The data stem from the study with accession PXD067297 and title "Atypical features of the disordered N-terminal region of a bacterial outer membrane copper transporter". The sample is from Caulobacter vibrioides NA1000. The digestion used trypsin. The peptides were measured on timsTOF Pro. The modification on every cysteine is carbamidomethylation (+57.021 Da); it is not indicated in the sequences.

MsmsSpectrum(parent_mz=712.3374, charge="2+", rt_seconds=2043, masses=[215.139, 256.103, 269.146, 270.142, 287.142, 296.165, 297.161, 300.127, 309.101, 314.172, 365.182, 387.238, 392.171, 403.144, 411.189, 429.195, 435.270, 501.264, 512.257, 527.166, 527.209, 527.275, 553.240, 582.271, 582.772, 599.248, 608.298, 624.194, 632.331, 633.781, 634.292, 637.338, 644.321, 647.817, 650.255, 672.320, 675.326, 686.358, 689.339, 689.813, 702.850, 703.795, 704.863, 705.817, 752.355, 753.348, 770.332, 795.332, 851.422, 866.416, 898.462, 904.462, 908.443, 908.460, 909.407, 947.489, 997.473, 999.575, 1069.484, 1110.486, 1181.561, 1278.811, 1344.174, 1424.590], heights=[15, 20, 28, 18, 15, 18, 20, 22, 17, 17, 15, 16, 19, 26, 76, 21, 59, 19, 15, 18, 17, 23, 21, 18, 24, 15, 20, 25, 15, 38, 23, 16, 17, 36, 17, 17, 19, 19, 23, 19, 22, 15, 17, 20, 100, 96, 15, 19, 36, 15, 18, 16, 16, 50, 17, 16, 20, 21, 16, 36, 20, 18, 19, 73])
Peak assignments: [(215.139, "a2"), (296.165, "b3-H2O"), (314.172, "b3"), (411.189, "b4-H2O"), (429.195, "b4"), (435.270, "y3"), (582.271, "y11-H2O²⁺"), (582.772, "y11-H2O²⁺ isotope"), (637.338, "y5"), (644.321, "a7"), (647.817, "y12²⁺"), (672.320, "b7"), (752.355, "y6"), (770.332, "b8-NH3"), (851.422, "y7"), (908.443, "y8"), (1110.486, "y10")]
First choice: Q(deam)IADSGVDDSIFR
Posterior probability: 98%
Chemical formula: C60H94N16O24
Error: -1.7 ppm
Bonds covered: 8 of 12
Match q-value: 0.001
Source protein: Signal recognition particle protein (srp, A0A0H3CCF4)
Position in protein: 363-375
Taxon: Caulobacter vibrioides
Neutral mass: 1422.660 Da
Stretches of unproven order: I2-A3, D9-S10, I11-R13